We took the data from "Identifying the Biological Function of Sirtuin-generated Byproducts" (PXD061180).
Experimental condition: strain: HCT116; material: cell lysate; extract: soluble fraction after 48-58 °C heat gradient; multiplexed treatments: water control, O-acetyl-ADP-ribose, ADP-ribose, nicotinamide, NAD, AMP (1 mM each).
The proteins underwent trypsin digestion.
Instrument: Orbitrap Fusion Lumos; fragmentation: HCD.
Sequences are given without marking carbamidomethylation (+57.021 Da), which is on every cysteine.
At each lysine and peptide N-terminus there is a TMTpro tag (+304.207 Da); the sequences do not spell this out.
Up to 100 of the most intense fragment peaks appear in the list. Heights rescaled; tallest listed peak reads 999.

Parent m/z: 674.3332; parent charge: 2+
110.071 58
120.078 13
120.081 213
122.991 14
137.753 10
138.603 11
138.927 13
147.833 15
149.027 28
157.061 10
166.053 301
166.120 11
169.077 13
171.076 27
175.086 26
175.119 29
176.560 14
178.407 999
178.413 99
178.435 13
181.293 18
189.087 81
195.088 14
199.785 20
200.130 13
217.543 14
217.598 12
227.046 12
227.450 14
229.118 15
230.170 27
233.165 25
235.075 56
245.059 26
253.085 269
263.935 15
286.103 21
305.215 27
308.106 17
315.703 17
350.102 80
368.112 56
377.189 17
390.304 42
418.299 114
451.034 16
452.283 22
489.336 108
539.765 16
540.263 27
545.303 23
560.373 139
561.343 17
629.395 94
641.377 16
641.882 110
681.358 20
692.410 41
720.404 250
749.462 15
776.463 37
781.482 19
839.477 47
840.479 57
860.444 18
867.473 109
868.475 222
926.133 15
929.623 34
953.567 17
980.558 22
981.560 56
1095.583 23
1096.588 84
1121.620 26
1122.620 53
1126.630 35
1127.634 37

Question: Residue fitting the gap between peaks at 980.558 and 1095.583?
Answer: They sit 115.025 apart, and that matches aspartate (D) (residue mass 115.027).

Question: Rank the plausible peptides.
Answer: LAACFLDSM[Oxidation] - secure, 99%

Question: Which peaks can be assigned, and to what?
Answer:
m/z 166.053: y1
m/z 253.085: y2
m/z 720.404: b4
m/z 120.081: immonium F
m/z 560.373: b3
m/z 418.299: b1
m/z 867.473: b5
m/z 489.336: b2
m/z 189.087: y2-CH4SO
m/z 350.102: y3-H2O
m/z 368.112: y3
m/z 235.075: y2-H2O
m/z 839.477: a5
m/z 390.304: a1
m/z 692.410: a4
m/z 305.215: tag ion
m/z 1095.583: b7
m/z 980.558: b6

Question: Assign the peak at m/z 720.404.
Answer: m/z 720.404, ion b4, the first 4 residues (LAAC), charge 1+.